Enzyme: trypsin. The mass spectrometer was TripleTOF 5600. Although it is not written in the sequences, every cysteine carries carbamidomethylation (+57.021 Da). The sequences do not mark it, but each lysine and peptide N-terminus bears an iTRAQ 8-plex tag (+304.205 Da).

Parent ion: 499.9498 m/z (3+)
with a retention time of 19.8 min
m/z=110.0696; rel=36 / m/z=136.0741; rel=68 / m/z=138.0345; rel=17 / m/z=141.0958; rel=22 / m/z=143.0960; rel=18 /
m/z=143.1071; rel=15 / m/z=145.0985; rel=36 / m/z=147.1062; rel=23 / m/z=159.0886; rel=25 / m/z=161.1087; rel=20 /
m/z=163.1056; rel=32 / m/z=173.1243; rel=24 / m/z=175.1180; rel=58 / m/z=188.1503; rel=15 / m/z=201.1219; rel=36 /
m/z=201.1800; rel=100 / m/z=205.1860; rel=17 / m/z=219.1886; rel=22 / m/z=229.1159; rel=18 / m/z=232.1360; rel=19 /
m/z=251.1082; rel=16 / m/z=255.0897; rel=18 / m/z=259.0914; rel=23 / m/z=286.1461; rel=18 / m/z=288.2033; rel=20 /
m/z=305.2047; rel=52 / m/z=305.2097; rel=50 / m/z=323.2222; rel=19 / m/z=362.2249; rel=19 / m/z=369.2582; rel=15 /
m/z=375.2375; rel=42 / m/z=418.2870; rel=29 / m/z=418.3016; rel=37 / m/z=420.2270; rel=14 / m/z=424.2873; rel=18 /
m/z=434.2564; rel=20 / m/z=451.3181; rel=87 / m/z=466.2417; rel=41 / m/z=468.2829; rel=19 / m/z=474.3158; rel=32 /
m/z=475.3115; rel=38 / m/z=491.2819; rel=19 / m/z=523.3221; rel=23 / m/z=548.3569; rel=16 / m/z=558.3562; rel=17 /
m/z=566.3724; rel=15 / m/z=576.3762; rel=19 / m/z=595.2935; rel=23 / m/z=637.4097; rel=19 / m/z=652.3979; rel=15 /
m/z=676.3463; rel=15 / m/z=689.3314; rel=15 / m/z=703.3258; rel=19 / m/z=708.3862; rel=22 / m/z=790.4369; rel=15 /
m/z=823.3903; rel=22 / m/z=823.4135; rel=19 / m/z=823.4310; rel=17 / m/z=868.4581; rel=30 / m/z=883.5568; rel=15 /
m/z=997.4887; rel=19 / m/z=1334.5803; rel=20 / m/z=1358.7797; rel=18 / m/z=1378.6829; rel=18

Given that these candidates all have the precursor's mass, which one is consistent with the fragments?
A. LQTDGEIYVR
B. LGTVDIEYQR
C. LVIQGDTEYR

Option B: LGTVDIEYQR. Per candidate, the matched b and y ions number 2 for A, 7 for B and 2 for C.

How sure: 99%
Fragment annotation:
  136.0741 imm(Y)
  175.1180 y(1)
  286.1461 y(2)-NH3
  418.3016 b(1)
  466.2417 y(3)
  475.3115 b(2)
  558.3562 b(3)-H2O
  576.3762 b(3)
  595.2935 y(4)
  823.3903 y(6)